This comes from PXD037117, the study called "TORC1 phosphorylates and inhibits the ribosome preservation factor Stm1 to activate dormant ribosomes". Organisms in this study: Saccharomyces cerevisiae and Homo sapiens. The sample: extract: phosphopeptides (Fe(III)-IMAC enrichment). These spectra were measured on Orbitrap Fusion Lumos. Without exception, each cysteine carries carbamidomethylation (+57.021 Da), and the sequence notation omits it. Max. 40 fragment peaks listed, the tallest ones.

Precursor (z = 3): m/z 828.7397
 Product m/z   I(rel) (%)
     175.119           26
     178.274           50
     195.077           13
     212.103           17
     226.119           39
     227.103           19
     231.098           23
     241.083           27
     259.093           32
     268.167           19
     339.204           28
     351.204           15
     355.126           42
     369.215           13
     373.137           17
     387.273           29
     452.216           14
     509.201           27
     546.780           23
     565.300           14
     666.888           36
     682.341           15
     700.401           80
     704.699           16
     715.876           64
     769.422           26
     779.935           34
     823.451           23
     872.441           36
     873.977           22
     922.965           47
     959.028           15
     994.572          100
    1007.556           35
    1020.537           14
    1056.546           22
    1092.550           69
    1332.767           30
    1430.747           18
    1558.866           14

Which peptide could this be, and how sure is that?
{"EENPGLTSPEPQLPKS[Phospho]PTDLVR": "high, 99%"}

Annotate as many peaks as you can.
175.12 -> y(1) | 212.10 -> int NP | 226.12 -> int PQ | 227.10 -> int PE | 231.10 -> a(2) | 241.08 -> b(2)-H2O | 259.09 -> b(2) | 268.17 -> int PGL | 339.20 -> int PQL | 355.13 -> b(3)-H2O | 369.22 -> int PGLT | 373.14 -> b(3) | 387.27 -> y(3) | 452.22 -> int PEPQ | 509.20 -> b(5)-H2O | 546.78 -> y(9)^2 | 565.30 -> int PEPQL | 666.89 -> y(12)-H3PO4^2 | 700.40 -> y(6) | 704.70 -> y(19)^3 | 715.88 -> y(12)^2 | 769.42 -> y(7)-H3PO4 | 779.94 -> y(14)-H3PO4^2 | 823.45 -> y(15)-H3PO4^2 | 872.44 -> y(15)^2 | 873.98 -> y(16)-H3PO4^2 | 922.97 -> y(16)^2 | 959.03 -> y(18)-H3PO4^2 | 994.57 -> y(9)-H3PO4 | 1007.56 -> y(19)-H3PO4^2 | 1056.55 -> y(19)^2 | 1092.55 -> y(9) | 1332.77 -> y(12)-H3PO4 | 1430.75 -> y(12) | 1558.87 -> y(14)-H3PO4